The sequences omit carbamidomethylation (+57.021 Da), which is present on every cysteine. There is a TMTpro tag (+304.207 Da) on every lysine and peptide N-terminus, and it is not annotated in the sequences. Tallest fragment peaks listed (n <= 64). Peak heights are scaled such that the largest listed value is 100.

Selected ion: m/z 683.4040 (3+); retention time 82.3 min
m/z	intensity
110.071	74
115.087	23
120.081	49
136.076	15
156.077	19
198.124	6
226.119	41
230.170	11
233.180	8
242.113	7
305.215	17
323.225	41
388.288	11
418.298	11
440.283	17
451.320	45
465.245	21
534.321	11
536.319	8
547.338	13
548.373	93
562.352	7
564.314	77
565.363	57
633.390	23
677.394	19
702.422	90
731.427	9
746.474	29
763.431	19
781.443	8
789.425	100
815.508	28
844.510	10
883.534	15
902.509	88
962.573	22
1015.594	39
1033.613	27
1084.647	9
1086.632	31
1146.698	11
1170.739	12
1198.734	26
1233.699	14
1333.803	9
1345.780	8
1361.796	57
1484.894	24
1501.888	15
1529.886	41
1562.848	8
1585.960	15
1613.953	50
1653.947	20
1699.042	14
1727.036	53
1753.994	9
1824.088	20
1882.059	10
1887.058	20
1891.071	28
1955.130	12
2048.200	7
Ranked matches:
  CVPQIIAFLHNK, 99%
Elemental formula: C82[13C]14H156N20[15N]4O22S
Precursor mass error: +0.2 ppm
Cleavages seen: 10 of 11
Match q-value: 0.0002
Measured neutral mass: 2047.190 Da
Stretches of unproven order: P3-Q4
Fragment annotation:
m/z 110.071: Imm-H
m/z 120.081: Imm-F
m/z 198.124: internal-PQ-CO
m/z 226.119: internal-PQ
m/z 305.215: cleaved tag
m/z 451.320: y1
m/z 465.245: b1
m/z 536.319: a2
m/z 564.314: b2
m/z 565.363: y2
m/z 677.394: precursor-H2O³⁺
m/z 702.422: y3
m/z 789.425: b4
m/z 815.508: y4
m/z 902.509: b5
m/z 962.573: y5
m/z 1015.594: b6
m/z 1033.613: y6
m/z 1086.632: b7
m/z 1146.698: y7
m/z 1233.699: b8
m/z 1484.894: y10
m/z 2048.200: precursor

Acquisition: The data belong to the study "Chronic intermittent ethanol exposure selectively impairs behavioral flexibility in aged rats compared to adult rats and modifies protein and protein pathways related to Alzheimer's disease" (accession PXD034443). The specimen is from Rattus norvegicus. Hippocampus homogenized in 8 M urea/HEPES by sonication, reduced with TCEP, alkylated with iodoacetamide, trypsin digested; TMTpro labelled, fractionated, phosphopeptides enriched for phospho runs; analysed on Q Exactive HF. Conditions of this sample: material: hippocampus; time: aged (70 weeks old at start); tmt mix: ethanol gavage and water gavage rats; fraction: 1. Peptides were generated by digestion with trypsin. Note that the instrument was Q Exactive HF.